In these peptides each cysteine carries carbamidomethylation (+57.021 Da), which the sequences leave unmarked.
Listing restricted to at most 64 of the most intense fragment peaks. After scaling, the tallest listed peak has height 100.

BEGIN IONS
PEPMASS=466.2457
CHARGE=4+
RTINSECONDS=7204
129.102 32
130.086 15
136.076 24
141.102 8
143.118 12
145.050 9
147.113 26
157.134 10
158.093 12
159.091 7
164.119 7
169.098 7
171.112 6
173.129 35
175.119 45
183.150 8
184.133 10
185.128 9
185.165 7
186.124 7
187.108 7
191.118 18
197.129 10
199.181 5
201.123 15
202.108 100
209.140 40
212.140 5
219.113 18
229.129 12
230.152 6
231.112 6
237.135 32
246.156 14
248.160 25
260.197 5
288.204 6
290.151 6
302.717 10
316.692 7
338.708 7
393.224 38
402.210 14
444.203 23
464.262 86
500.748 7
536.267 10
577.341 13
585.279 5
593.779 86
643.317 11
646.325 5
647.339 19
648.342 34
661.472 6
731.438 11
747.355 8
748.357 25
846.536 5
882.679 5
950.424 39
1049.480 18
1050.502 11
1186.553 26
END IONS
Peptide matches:
1. HVYSREDIADVIAFAR (secure)
Modified residues: none; Formula: C83H128N24O25; Precursor error: +2.9 ppm; Intensity explained: 47%; Cleavages seen: 10 of 15; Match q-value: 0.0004; Order not fixed by the main ion series: H1-V2, Y3-D7
Matched peaks:
175.12 y(1)+
246.16 y(2)+
393.22 y(3)+
464.26 y(4)+
577.34 y(5)+
338.71 y(6)++
237.14 b(2)+
444.20 b(7)++
500.75 b(8)++
536.27 b(9)++
1186.55 b(10)+
593.78 b(10)++
643.32 b(11)++
158.09 y(1)-NH3+
229.13 y(2)-NH3+
209.14 a(2)+
157.13 IA-CO internal
185.13 IA internal
191.12 AF-CO internal
219.11 AF internal
290.15 AFA internal
136.08 imm. Y

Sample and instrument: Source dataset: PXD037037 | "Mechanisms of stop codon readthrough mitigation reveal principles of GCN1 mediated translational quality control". Species listed for the study: Caenorhabditis elegans and Homo sapiens. The peptides result from digestion with trypsin. The peptide ions were fragmented by HCD; the mass spectrometer was Q Exactive HF.